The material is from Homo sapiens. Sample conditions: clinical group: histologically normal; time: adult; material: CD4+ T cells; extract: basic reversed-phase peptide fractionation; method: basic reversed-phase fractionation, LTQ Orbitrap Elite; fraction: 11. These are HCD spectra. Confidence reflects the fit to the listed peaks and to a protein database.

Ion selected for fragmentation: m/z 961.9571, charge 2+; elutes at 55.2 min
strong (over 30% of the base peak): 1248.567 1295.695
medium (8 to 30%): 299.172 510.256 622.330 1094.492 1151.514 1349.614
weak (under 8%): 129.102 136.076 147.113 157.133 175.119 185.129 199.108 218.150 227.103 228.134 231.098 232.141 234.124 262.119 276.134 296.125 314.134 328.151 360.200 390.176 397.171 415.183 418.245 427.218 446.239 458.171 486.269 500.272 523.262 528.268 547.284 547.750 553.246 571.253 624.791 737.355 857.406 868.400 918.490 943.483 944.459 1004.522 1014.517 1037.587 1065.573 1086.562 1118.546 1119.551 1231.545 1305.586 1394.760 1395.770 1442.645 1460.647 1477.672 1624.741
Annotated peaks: 175.119 is y_1 +R | 232.141 is y_2 +G | 360.200 is y_3 +Q | 523.262 is y_4 +Y | 622.330 is y_5 +V | 737.355 is y_6 +D | 868.400 is y_7 +M | 1094.492 is y_9 +PE | 547.750 is y_9++ | 1151.514 is y_10 +G | 1248.567 is y_11 +P | 624.791 is y_11++ | 1349.614 is y_12 +T | 1477.672 is y_13 +Q | 1624.741 is y_14 +F | 185.129 is b_2 +AL | 299.172 is b_3 +N | 446.239 is b_4 +F | 1231.545 is y_11-NH3 | 1460.647 is y_13-NH3 | 157.133 is a_2 | 418.245 is a_4 | 199.108 is int TP | 227.103 is int PE | 228.134 is int LN | 234.124 is int NF-CO | 262.119 is int NF | 276.134 is int FQ | 390.176 is int NFQ | 136.076 is imm. Y
Shortlist:
- ALNFQTPGPEMDVYQGR, very strong
PTMs: none; Molecular formula: C84H127N23O27S; Calculated monoisotopic mass: 1921.8992 Da; Precursor error: +0.2 ppm; Intensity explained: 61%; Bonds covered: 14 of 16; Measured neutral mass: 1921.900 Da